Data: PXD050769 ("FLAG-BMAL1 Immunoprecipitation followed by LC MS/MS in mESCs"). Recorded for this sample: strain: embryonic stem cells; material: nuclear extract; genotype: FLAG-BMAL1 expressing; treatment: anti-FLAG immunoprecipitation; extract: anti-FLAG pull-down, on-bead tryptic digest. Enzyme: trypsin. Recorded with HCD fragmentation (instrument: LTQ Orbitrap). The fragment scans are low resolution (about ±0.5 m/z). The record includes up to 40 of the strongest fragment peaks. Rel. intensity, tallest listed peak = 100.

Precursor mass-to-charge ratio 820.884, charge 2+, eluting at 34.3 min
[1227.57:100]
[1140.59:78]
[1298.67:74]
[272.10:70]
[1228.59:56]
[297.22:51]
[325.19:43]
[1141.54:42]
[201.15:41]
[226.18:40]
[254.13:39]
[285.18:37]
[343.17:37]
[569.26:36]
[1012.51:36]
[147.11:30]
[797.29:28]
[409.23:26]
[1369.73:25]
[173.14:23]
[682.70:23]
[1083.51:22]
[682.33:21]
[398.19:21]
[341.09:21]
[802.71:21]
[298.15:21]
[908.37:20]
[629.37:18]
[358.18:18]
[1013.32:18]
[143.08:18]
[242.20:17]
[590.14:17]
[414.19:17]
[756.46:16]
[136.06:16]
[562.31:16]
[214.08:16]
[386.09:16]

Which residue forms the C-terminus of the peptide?
K = lysine.

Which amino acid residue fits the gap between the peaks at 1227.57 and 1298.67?
Between the peaks lies a gap of 71.10, matching alanine (A), for which the residue mass is 71.04.

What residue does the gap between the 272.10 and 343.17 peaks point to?
A difference of 71.07 is observed; it matches alanine (A), residue mass 71.04.

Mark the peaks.
147.11 (y1); 409.23 (y3); 569.26 (y4); 682.33 (y5); 797.29 (y6); 1012.51 (y8); 1083.51 (y9); 1140.59 (y10); 1227.57 (y11); 1298.67 (y12); 1369.73 (y13); 756.46 (y15^2); 201.15 (b2); 272.10 (b3); 343.17 (b4); 414.19 (b5); 629.37 (b8); 908.37 (y7-NH3); 254.13 (b3-H2O); 325.19 (b4-H2O); 173.14 (a2); 136.06 (imm. Y); 1013.32 (y8 M+1); 1141.54 (y10 M+1); 1228.59 (y11 M+1)

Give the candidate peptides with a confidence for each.
1. EAAAASGASQDLC[Carbamidomethyl]YVK [almost certain, 99%]

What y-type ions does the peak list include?
y1, y3, y4, y5, y6, y8, y9, y10, y11, y12, y13 and y15.